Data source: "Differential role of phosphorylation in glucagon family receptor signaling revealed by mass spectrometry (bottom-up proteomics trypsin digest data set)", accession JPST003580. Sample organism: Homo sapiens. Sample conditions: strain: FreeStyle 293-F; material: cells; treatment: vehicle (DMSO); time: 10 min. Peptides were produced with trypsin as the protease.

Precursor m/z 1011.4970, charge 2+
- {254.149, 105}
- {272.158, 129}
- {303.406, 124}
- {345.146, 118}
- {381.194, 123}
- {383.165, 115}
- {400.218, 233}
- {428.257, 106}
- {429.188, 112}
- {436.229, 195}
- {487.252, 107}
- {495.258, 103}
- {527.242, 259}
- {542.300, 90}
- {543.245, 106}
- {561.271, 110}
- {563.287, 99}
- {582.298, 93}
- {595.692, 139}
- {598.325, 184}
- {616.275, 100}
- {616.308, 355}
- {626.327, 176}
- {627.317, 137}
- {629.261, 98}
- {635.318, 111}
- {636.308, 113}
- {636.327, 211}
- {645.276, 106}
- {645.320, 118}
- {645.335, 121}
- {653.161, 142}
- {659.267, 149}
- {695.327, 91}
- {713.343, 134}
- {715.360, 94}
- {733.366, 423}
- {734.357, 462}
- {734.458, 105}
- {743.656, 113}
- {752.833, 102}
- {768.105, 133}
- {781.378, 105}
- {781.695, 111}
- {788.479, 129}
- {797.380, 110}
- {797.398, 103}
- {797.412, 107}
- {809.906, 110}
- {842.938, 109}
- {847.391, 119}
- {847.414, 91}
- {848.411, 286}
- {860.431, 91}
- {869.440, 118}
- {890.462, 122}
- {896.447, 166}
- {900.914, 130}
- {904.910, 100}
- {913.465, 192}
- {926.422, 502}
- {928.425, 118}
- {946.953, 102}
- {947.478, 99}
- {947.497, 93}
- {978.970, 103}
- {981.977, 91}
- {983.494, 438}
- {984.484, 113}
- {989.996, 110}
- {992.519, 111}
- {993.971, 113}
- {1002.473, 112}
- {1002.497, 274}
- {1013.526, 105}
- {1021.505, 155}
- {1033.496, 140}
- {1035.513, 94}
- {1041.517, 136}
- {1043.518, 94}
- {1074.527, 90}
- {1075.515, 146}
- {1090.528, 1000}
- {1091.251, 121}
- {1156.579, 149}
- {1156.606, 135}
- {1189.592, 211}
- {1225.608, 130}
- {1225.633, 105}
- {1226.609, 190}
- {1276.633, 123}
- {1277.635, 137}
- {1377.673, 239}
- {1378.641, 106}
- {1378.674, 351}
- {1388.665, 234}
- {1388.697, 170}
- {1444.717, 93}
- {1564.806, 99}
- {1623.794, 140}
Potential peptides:
1) [Carbamidomethyl]-IQTSFYELPTDSHASLR, probability 40%
2) anything else, probability 60%
Fragment ions:
- 983.494: y9
- 1225.608: y11 +EL
- 1388.665: y12 +Y
- 400.218: b3 +[Carbamidomethyl]-IQT
- 487.252: b4 +S
- 797.380: b6 +FY
- 926.422: b7 +E
- 428.257: y4-H2O
- 616.308: b5-H2O
- 1021.505: b8-H2O
- 1002.497: precursor-H2O++
- 1226.609: y11 iso1